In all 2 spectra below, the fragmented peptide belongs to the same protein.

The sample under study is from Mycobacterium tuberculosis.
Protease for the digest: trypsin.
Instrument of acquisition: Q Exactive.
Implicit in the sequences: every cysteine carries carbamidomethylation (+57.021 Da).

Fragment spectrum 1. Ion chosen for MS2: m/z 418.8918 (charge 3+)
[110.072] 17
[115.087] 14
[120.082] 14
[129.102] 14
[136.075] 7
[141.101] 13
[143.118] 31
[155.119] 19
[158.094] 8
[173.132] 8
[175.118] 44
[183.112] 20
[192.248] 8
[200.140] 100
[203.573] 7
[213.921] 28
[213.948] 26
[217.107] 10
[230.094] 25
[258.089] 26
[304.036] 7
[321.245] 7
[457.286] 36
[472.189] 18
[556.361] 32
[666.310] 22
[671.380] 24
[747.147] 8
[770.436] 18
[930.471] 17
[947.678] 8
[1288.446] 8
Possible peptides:
  NIPCVDVPGKR - 0.99
Identified fragments:
- y1-NH3, 158.09
- y1, 175.12
- a2, 200.14
- internal PC-CO, 230.09
- internal PC, 258.09
- y4, 457.29
- y6, 671.38
- y8, 930.47

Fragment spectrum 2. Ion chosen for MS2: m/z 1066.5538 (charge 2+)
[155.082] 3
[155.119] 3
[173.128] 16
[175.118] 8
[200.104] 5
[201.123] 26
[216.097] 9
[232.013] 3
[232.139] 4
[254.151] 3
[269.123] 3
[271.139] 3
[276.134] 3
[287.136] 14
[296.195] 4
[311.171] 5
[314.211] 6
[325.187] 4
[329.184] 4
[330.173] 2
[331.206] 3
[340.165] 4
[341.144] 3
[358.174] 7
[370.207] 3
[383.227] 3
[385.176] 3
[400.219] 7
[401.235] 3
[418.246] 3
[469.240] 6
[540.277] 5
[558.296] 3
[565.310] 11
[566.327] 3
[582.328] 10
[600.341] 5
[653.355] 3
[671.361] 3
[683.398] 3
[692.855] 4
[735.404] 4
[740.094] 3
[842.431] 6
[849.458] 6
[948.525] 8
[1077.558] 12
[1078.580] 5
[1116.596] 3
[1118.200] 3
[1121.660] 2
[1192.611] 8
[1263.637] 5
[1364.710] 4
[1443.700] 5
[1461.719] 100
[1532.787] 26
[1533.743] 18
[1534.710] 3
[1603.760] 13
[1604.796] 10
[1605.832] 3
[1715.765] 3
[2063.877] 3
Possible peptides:
  SILSQAAPTADEVNAVFSGVR - 0.99
Identified fragments:
- a2, 173.13
- y1, 175.12
- internal QA, 200.10
- b2, 201.12
- internal SQ, 216.10
- internal SQA-H2O, 269.12
- internal QAA, 271.14
- internal SQA, 287.14
- b3-H2O, 296.20
- internal LSQ-H2O, 311.17
- b3, 314.21
- internal LSQ, 329.18
- y3, 331.21
- internal SQAA, 358.17
- b4-H2O, 383.23
- internal LSQA, 400.22
- b4, 401.24
- y4, 418.25
- y5, 565.31
- b6-H2O, 582.33
- b6, 600.34
- b7-H2O, 653.36
- b7, 671.36
- y7, 735.40
- y8, 849.46
- y9, 948.53
- y10, 1077.56
- y11, 1192.61
- y12, 1263.64
- y14-H2O, 1443.70
- y14, 1461.72
- y15, 1532.79

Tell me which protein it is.
MCE-family protein MCE1F (mce1F, A0A655IHJ4).

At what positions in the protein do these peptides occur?
SILSQAAPTADEVNAVFSGVR (238-258), NIPCVDVPGKR (371-381).

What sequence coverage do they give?
The coverage comes to 32 of 523 residues, or 6%.